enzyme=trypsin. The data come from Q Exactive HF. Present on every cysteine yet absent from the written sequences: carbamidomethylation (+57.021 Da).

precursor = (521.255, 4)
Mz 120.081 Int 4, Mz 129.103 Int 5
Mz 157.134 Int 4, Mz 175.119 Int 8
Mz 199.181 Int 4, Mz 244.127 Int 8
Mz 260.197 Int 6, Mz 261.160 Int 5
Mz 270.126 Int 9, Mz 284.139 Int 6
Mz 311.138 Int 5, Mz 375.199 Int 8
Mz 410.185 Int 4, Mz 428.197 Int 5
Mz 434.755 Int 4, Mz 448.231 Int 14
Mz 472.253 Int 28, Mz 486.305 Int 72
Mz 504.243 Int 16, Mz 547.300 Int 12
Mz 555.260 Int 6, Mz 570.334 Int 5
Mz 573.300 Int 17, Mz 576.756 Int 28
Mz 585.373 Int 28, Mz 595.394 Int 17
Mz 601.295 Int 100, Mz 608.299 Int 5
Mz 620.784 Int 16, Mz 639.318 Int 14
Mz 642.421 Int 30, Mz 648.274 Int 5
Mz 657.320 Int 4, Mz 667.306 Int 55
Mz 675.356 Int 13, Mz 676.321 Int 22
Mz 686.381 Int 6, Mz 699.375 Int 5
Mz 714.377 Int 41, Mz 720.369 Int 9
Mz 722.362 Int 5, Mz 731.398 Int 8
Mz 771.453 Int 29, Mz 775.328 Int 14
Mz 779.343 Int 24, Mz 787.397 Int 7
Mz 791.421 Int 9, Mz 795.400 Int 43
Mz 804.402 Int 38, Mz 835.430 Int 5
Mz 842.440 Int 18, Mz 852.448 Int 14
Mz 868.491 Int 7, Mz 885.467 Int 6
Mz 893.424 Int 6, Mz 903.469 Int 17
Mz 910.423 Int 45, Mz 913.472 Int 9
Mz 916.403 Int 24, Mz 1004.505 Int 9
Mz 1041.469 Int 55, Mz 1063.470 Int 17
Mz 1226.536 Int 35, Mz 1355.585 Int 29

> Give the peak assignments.
175.119 → y(1) +R
375.199 → y(3) +AE
504.243 → y(4) +E
667.306 → y(5) +Y
795.400 → y(6) +K
910.423 → y(7) +D
1041.469 → y(8) +M
620.784 → y(10)(2+) +AQ
472.253 → b(4)
601.295 → b(5) +E
714.377 → b(6) +L
842.440 → b(7) +Q
913.472 → b(8) +A
576.756 → y(9)-17(2+)
448.231 → b(8)-18(2+)
573.300 → a(5)
686.381 → a(6)

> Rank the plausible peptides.
SRLDELQAQMDKYEAER
P(correct): 99%
Not ruled out: none

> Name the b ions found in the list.
b4, b5, b6, b7 and b8.

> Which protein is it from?
Brf1p family coiled coil protein (BN1205_023200, B9PGI8, Toxoplasma gondii), residues 75 to 91.

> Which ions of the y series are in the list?
y1, y3, y4, y5, y6, y7, y8 and y10.